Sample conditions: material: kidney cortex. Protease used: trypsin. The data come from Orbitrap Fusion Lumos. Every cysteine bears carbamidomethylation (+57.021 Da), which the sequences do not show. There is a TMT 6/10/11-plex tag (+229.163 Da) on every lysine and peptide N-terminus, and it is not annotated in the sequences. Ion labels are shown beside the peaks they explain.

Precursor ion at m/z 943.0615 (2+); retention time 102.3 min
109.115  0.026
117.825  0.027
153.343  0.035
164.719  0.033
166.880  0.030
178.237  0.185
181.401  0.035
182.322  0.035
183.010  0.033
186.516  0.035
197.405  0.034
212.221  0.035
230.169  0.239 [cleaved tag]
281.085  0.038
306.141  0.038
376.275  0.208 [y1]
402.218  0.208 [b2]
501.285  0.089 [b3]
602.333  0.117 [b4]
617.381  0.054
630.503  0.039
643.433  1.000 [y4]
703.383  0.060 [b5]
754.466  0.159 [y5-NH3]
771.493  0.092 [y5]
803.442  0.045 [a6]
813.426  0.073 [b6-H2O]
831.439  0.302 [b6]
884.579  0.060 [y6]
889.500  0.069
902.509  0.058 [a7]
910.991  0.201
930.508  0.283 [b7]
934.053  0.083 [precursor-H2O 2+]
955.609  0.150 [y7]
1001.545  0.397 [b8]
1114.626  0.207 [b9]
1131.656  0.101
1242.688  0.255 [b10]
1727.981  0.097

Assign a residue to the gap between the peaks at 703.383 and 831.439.
The interval measures 128.056 and matches glutamine (Q), residue mass 128.059.

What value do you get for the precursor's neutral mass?
The expression (m/z − 1.00728) × 2 evaluates to 1884.108 Da.

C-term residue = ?
That is lysine (K).

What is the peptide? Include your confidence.
GDVTTQVALQPGLK
Confidence in the match: 0.99
Alternative assignments: none in contention